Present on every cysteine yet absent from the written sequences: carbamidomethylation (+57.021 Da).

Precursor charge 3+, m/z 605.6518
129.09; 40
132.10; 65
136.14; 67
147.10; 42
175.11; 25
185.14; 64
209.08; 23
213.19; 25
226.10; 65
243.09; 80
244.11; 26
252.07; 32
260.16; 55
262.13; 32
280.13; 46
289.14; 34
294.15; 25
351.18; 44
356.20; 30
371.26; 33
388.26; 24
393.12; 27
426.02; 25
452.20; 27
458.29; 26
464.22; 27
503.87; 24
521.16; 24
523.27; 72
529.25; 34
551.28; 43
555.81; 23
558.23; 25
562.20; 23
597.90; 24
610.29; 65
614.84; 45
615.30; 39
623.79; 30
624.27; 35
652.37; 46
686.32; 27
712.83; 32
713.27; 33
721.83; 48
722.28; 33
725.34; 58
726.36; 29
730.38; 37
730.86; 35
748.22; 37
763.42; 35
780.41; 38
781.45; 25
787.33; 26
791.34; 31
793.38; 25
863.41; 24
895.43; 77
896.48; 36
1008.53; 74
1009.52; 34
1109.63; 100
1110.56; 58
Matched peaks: 147.10 (y1 +K), 260.16 (y2 +L), 388.26 (y3 +Q), 551.28 (y4 +Y), 652.37 (y5 +T), 780.41 (y6 +Q), 895.43 (y7 +D), 1008.53 (y8 +L), 1109.63 (y9 +T), 623.79 (y10(2+) +H), 730.38 (y12(2+) +VN), 787.33 (y13(2+) +I), 243.09 (b2 +NQ), 356.20 (b3 +I), 129.09 (y1-18), 452.20 (b8-17(2+) or b8-18(2+)), 136.14 (Y immonium), 896.48 (y7 13C), 1009.52 (y8 13C), 1110.56 (y9 13C)
Candidate sequences:
1. NQIVNHTLDQTYQLK	0.99
Molecular formula: C79H127N23O26
Calculated monoisotopic mass: 1813.9323 Da
Share of listed intensity explained: 38%
From protein: 3-isopropylmalate dehydratase, small subunit (Tery_1041, Q117B1)
Residues: 140-154
Observed mass: 1813.934 Da
Stretches of unproven order: N1-Q2, V4-N5

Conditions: The sample comes from Trichodesmium erythraeum IMS101. Conditions of this sample: strain: IMS101. The peptides result from digestion with trypsin. The mass spectrometer was Orbitrap Fusion. Low-resolution MS/MS; allow 0.5 m/z on fragment masses.